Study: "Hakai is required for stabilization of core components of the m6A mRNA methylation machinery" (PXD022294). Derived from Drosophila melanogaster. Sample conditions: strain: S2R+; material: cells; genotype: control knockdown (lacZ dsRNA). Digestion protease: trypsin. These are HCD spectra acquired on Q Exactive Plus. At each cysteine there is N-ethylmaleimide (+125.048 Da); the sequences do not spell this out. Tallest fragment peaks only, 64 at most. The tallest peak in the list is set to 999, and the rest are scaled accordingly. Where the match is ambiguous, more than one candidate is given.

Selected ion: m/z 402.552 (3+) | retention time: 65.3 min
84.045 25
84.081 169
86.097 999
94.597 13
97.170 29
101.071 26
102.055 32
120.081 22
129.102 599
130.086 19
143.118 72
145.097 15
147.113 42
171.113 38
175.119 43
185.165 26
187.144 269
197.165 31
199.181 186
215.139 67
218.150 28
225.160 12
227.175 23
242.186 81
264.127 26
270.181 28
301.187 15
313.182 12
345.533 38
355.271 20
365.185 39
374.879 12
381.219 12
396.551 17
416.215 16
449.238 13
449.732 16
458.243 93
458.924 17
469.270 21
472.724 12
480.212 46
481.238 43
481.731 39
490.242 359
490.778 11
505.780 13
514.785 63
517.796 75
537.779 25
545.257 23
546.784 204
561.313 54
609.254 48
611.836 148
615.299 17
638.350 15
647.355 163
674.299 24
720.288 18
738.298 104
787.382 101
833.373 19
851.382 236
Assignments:
86.097,L/I immonium
129.102,y1-H2O
490.242,y8(2+)
851.382,y7
546.784,y9(2+)
199.181,a2
84.081,K-NH3 immonium
738.298,y6
787.382,y7-CH4SO
458.243,y8-CH4SO(2+)
242.186,internal IK
514.785,y9-CH4SO(2+)
609.254,y5
480.212,y4
481.238,y8-H2O(2+)
147.113,y1
365.185,y3
481.731,y8-NH3(2+)
102.055,E immonium
218.150,y2
84.045,E-H2O immonium
537.779,y9-H2O(2+)
674.299,y6-CH4SO
545.257,y5-CH4SO
227.175,b2
355.271,b3
130.086,y1-NH3
833.373,y7-H2O
720.288,y6-H2O
396.551,precursor-H2O(3+)
416.215,y4-CH4SO
301.187,y3-CH4SO
381.219,precursor-CH4SO(3+)
Sequence: LIKLEEDM[+15.9949]AK, almost certain
Mods: oxidation on M8
Formula: C52H92N12O18S
Calculated monoisotopic mass: 1204.6373 Da
Intensity explained: 74%
Backbone bonds with an ion: 9 of 9
Protein: Protein disulfide-isomerase (Pdi, P54399)
Protein positions: 317-326
Species: Drosophila melanogaster
Observed mass: 1204.634 Da
Residues whose order the peaks leave open: none